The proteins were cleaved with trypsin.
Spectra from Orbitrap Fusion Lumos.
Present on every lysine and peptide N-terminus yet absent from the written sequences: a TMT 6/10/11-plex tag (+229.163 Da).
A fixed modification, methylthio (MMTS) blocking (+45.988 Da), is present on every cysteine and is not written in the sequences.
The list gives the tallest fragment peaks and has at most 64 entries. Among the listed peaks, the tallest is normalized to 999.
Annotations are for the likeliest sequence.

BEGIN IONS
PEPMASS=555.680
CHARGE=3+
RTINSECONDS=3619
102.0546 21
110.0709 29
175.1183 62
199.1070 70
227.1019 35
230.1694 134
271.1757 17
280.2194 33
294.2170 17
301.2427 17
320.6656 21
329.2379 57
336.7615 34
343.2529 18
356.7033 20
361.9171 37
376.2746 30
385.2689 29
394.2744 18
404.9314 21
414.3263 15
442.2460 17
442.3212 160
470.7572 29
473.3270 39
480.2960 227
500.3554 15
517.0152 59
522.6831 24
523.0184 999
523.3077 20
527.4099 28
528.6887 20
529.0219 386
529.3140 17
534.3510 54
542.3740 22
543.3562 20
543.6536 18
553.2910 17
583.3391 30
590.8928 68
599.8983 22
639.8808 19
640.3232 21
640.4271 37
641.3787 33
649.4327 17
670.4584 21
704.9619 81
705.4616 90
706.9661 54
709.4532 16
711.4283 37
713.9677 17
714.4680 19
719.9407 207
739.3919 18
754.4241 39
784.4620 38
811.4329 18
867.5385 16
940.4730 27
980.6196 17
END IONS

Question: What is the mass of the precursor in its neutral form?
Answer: It is 1664.018 Da, since (m/z − 1.00728) × 3 gives that value.

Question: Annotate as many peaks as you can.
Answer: y1 +R (175.1183) | y4 +LVI (500.3554) | y6 +GI (670.4584) | b1++ +K (294.2170) | b6++ (583.3391) | b7++ +L (639.8808) | y2-NH3 (271.1757) | y8-H3PO4 (867.5385) | y9-H3PO4 (980.6196) | b3-H3PO4++ (385.2689) | b6-H3PO4++ (534.3510) | b7-H3PO4++ (590.8928) | b8-H3PO4++ (640.4271) | prec-H3PO4+++ (523.0184) | cleaved tag (230.1694)

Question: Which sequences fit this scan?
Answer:
  KLS[+79.9663]QGILVIR, almost certain, 99%